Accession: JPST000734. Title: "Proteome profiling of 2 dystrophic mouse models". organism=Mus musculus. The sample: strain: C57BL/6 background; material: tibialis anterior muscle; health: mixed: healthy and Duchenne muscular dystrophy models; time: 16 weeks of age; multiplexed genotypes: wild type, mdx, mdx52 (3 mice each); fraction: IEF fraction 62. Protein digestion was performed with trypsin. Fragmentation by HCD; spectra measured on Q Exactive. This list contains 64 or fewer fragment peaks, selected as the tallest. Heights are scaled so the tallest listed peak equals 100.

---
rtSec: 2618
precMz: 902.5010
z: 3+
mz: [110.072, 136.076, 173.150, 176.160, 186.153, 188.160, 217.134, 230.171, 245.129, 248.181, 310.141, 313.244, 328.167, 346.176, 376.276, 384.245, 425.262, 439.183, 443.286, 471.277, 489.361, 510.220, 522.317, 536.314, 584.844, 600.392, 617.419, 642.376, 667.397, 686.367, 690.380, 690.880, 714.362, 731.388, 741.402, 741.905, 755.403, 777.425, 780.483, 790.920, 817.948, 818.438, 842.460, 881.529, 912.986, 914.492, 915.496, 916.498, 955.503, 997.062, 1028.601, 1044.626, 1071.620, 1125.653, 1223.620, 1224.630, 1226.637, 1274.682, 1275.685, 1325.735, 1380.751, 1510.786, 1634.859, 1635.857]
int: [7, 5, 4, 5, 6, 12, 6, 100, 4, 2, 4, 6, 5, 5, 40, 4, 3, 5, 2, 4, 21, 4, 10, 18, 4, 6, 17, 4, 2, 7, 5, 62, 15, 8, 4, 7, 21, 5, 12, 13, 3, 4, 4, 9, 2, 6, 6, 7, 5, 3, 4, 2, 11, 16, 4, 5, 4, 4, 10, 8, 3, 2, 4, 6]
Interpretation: (+229.16)-PGSGGEK(+229.16)PPDEAPFTYQLK(+229.16) (prob. 99%)
Elemental formula: C115[13C]12H196N25[15N]3O36
Calculated monoisotopic mass: 2704.4681 Da
Share of listed intensity explained: 74%
Backbone bonds with an ion: 14 of 18
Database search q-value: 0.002
Source protein: Titin (Ttn, A2ASS6)
Interpreted peaks: 230.171: cleaved tag, 690.880: b10²⁺, 376.276: y1, 755.403: b11²⁺, 489.361: y2, 536.314: b7²⁺, 617.419: y3, 1125.653: y7, 714.362: b6, 790.920: b12²⁺, 780.483: y4, 1071.620: b7, 881.529: y5, 1325.735: y9, 686.367: a6, 217.134: internal PF-CO, 600.392: y3-NH3, 1635.857: y12 M+1, 439.183: internal PPDE, 346.176: internal PFT, 136.076: Imm-Y, 328.167: internal PFT-H2O, 384.245: b2, 1634.859: y12, 584.844: b8²⁺, 1028.601: y6, 471.277: b3, 510.220: internal PPDEA, 310.141: internal PPD, 245.129: internal PF, 1380.751: b10, 912.986: b14²⁺, 443.286: a3, 667.397: internal K(+229.16)PPD